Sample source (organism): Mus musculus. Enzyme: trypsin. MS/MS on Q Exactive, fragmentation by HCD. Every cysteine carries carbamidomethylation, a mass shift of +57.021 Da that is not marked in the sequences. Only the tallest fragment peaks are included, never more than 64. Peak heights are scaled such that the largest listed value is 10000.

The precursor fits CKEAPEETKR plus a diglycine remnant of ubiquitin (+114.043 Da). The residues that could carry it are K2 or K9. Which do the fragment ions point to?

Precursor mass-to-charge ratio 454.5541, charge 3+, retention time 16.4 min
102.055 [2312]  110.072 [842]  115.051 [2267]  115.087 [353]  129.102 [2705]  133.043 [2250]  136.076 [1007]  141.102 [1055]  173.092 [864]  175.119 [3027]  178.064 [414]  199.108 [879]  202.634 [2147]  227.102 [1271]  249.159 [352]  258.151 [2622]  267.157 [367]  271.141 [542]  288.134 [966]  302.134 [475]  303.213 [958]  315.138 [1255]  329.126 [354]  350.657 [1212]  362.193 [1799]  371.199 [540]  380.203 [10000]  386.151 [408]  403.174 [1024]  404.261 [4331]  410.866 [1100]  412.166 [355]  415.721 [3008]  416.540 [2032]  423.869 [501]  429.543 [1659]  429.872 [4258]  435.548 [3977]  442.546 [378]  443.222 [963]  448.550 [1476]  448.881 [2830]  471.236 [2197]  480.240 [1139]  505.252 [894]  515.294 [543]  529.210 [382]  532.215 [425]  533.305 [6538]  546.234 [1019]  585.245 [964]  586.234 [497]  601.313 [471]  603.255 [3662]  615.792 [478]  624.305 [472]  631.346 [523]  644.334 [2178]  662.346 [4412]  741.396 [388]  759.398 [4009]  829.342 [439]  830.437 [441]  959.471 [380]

CK(+114.04)EAPEETKR, with K2 as the site. It is K2, and not K9, that fits y6^2 at 380.203, y4 at 533.305 and y5 at 662.346.

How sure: firm
Labelled peaks: [(380.20, "y6^2"), (533.31, "y4"), (662.35, "y5"), (404.26, "y3"), (759.40, "y6"), (603.26, "b4"), (175.12, "y1"), (415.72, "y7^2"), (448.88, "p-NH3^3"), (258.15, "y4-H2O^2"), (102.06, "imm. E"), (133.04, "a1"), (471.24, "y8-H2O^2"), (644.33, "y5-H2O"), (202.63, "y3^2"), (448.55, "p-H2O^3"), (227.10, "int PE"), (350.66, "b5^2"), (480.24, "y8^2"), (403.17, "b2"), (585.25, "b4-H2O"), (443.22, "int K(+114.04)EA"), (303.21, "y2"), (199.11, "int PE-CO"), (515.29, "y4-H2O"), (371.20, "y6-H2O^2"), (586.23, "b4-NH3"), (302.13, "b4^2"), (601.31, "y9^2"), (830.44, "y7"), (829.34, "b6"), (532.22, "b3"), (386.15, "b2-NH3"), (741.40, "y6-H2O"), (959.47, "y8"), (267.16, "y4^2")]